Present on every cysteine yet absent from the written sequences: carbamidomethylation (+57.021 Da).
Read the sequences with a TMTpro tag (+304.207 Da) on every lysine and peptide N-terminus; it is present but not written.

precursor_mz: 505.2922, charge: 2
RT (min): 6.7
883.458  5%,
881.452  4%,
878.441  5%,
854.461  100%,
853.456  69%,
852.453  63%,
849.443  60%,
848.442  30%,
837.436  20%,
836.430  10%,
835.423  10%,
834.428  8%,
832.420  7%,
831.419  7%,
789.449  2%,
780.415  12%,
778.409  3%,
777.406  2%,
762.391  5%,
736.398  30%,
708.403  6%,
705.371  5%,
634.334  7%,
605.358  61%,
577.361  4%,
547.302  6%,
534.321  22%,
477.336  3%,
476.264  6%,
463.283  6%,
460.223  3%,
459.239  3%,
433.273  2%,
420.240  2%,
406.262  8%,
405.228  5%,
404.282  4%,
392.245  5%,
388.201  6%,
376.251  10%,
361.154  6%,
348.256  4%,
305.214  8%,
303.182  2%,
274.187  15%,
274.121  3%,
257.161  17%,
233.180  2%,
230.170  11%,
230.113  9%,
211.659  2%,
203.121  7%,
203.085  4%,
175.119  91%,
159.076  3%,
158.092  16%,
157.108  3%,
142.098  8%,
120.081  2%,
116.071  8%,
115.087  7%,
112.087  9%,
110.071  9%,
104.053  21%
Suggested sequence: ASAAMVR (prob. 0.99)
Chemical formula: C36[13C]7H77N11[15N]2O12S
Theoretical neutral mass: 1008.5711 Da
Precursor mass error: -1.2 ppm
Share of listed intensity explained: 42%
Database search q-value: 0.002
Protein match: HEAT repeat-containing protein 5B (Heatr5b, Q8C547)
Location: 664-670
Protein's organism: Mus musculus
Neutral mass: 1008.570 Da
Order not shown by the fragments: none
Fragment assignments:
ion	m/z
y1+	175.119
y2+	274.187
y3+	405.228
y4+	476.264
y5+	547.302
y6+	634.334
b1+	376.251
b2+	463.283
b3+	534.321
b4+	605.358
b5+	736.398
y1-H2O+	157.108
y1-NH3+	158.092
y2-NH3+	257.161
y3-NH3+	388.201
y4-NH3+	459.239
a1+	348.256
a4+	577.361
a5+	708.403
int(SAA)	230.113
int(AAM)	274.121
int(SAAM)	361.154
Imm-M	104.053
Imm-R-NH3	112.087
whole tag	305.214

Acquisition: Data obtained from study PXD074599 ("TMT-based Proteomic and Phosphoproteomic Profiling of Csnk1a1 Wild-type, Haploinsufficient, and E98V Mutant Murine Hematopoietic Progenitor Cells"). The sample comes from Mus musculus. Recorded for this sample: material: hematopoietic progenitor cells; extract: total proteome; mixed genotypes: Csnk1a1 wild type, heterozygous floxed, haploinsufficient, E98V mutant; fraction: 28. Proteolysis was carried out with trypsin. Recorded with HCD fragmentation (instrument: Orbitrap Exploris 480).